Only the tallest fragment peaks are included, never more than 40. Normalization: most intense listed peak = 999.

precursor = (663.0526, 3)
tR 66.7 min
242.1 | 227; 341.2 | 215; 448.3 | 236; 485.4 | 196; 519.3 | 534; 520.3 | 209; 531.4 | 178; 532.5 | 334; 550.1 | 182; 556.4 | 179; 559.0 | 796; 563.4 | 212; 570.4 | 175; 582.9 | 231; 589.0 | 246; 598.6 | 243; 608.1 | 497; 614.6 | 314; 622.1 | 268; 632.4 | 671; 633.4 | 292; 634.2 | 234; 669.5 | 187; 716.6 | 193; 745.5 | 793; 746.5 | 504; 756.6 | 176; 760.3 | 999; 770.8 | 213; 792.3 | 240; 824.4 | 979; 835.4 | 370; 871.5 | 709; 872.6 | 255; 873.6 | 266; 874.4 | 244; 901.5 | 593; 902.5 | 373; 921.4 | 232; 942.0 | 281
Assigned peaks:
y4 448.3
y5 +A 519.3
y6 +I 632.4
y7 +L 745.5
y9 +GV 901.5
y11++ +SK 559.0
y14++ +ISD 716.6
y15++ +S 760.3
y16++ +K 824.4
y17++ +V 873.6
y17+++ 582.9
b3 +GAI 242.1
b4 +V 341.2
b6 +KS 556.4
b7 +I 669.5
b8 +S 756.6
b9 +D 871.5
b13++ 622.1
b16++ +LIA 770.8
b12-H2O++ 563.4
y5 isotope 520.3
y6 isotope 633.4
b9 isotope 872.6
y9 isotope 902.5
Peptide call: GAIVKSISDSKGVLIAKTAE [99%]
Calculated mass: 1986.1361 Da
Explained intensity: 69%
Bonds covered: 12 of 19
Protein match: NADP-specific glutamate dehydrogenase (gdh1, P78804)
Taxon: Schizosaccharomyces pombe
Neutral mass: 1986.136 Da
Order taken from the database: G1-I3, S10-K11, G12-V13, K17-E20

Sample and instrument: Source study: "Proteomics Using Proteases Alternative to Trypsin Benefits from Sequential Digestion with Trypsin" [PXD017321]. This one is from Schizosaccharomyces pombe OY26. Recorded for this sample: strain: oy26; material: whole cell lysate; extract: in-gel digest with GluC. Digestion protease: Glu-C. The instrument was LTQ Orbitrap Elite, and the fragmentation method was CID. Fragment m/z values are accurate only to about 0.5.